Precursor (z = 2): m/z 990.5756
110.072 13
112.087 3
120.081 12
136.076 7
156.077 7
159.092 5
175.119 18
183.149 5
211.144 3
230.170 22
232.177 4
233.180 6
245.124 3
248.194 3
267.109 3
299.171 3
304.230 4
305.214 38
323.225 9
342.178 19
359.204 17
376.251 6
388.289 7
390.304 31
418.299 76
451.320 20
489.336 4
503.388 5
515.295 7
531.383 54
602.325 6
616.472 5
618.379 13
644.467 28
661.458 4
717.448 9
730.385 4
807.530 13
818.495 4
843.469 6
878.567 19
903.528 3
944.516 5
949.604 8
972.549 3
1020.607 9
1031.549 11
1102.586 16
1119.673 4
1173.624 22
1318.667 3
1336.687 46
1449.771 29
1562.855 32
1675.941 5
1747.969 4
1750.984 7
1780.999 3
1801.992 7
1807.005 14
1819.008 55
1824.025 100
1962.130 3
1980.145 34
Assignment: [+304.2071]-LLIYAASTLQSGVPSR
Chance of being right: 99%
Next best: none
Chemical formula: C83[13C]7H151N21[15N]2O26 | Theoretical neutral mass: 1979.1376 Da | Mass error: -0.5 ppm | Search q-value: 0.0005 | Observed mass: 1979.137 Da | Residues the ladder does not order: G12-V13, P14-S15
Ion assignments: 112.09 [immonium R-NH3], 136.08 [immonium Y], 175.12 [y1+], 245.12 [y2-NH3+], 305.21 [intact tag], 342.18 [y3-NH3+], 359.20 [y3+], 390.30 [a1+], 418.30 [b1+], 503.39 [a2+], 515.30 [y5+], 531.38 [b2+], 602.33 [y6+], 616.47 [a3+], 644.47 [b3+], 730.39 [y7+], 807.53 [b4+], 843.47 [y8+], 878.57 [b5+], 944.52 [y9+], 949.60 [b6+], 1031.55 [y10+], 1102.59 [y11+], 1119.67 [b8-H2O+], 1173.62 [y12+], 1318.67 [y13-H2O+], 1336.69 [y13+], 1449.77 [y14+], 1562.86 [y15+], 1980.15 [precursor+]

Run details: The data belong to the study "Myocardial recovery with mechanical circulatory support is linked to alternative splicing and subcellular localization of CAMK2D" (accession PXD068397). Sample organism: Homo sapiens. Digestion was done with trypsin. MS used: Q Exactive HF-X. Fragments with a clear isotope pattern were recalculated as singly charged ions.